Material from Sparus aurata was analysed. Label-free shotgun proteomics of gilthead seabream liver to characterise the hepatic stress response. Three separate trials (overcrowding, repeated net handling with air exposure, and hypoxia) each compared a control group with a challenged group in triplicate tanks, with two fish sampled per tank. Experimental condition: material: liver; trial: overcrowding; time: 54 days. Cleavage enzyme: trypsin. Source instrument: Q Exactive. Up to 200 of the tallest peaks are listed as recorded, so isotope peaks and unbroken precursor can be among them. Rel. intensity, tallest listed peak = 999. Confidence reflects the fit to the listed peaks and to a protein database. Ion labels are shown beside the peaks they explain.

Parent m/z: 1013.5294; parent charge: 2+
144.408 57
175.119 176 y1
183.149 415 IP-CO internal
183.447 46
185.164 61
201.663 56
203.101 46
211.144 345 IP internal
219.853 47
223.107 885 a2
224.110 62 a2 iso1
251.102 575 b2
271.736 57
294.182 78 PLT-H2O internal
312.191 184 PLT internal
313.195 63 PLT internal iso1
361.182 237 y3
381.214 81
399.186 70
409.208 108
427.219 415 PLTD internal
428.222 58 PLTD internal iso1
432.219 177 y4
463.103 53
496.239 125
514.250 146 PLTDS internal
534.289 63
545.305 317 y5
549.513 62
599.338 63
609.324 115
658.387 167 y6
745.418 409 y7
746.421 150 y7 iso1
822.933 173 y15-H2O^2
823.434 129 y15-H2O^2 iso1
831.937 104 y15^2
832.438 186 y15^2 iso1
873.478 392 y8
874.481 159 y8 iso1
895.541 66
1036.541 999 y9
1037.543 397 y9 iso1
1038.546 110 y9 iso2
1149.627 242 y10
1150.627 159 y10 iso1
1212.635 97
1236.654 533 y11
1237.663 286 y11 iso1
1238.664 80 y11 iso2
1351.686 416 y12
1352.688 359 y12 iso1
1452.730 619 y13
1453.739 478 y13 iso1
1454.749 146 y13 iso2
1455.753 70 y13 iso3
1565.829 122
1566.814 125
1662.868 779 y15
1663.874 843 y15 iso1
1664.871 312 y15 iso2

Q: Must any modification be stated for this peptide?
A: Nope.

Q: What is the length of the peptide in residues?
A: Its length is 18 residues.

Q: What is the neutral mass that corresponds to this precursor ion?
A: M = (m/z − 1.00728) × 2 = 2025.044 Da.

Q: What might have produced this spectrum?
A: SYIPLTDSIYQSILAGER
Chance of being right: 0.99
Not ruled out: -

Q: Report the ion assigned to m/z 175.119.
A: At m/z 175.119: y1, corresponding to the last residue (R), charge 1+.

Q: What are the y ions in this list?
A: y1, y3, y4, y5, y6, y7, y8, y9, y10, y11, y12, y13 and y15.

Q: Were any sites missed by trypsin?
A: It has none.